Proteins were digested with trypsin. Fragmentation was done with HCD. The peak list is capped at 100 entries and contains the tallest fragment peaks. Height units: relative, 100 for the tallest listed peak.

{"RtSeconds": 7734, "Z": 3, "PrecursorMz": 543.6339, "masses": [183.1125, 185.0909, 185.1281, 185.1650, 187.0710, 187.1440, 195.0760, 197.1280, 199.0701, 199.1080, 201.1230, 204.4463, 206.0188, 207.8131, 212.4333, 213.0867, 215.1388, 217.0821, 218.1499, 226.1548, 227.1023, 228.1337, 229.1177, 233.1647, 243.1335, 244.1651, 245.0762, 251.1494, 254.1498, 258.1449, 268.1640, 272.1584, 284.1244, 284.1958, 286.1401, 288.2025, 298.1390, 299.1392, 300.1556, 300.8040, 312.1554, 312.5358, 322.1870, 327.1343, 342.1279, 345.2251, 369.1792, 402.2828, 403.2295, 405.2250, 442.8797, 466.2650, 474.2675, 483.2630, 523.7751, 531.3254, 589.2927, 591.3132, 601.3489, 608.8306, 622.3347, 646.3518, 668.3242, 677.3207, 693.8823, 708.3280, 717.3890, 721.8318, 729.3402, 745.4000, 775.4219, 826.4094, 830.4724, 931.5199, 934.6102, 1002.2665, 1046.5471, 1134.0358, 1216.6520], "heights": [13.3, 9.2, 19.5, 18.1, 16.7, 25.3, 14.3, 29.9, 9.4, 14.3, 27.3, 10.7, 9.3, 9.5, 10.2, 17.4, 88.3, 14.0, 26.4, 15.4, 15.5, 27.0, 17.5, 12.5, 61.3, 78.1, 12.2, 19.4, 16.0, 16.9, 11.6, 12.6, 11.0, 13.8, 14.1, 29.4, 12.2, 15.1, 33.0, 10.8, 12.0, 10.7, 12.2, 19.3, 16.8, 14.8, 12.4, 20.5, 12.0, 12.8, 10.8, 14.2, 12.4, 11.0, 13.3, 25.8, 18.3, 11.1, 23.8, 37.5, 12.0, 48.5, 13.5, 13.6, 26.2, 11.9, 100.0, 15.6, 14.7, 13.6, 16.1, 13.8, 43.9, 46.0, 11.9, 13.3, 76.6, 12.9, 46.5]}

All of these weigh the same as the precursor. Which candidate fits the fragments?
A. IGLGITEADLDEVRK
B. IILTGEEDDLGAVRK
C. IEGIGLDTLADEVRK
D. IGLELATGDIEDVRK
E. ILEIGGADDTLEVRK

Final answer: C, IEGIGLDTLADEVRK.

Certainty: 0.99
What each peak is:
- int LA, 185.1281
- int EG, 187.0710
- int DT-H2O, 199.0701
- int LD-CO, 201.1230
- a2, 215.1388
- int DT, 217.0821
- int GIG, 228.1337
- int LD, 229.1177
- b2, 243.1335
- int DE, 245.0762
- a3, 272.1584
- int IGL, 284.1958
- int GLD, 286.1401
- b3, 300.1556
- y3, 402.2828
- y8++, 466.2650
- y9++, 523.7751
- y4, 531.3254
- y11++, 608.8306
- y5, 646.3518
- y13++, 693.8823
- y6, 717.3890
- y7, 830.4724
- y8, 931.5199
- y9, 1046.5471
- y11, 1216.6520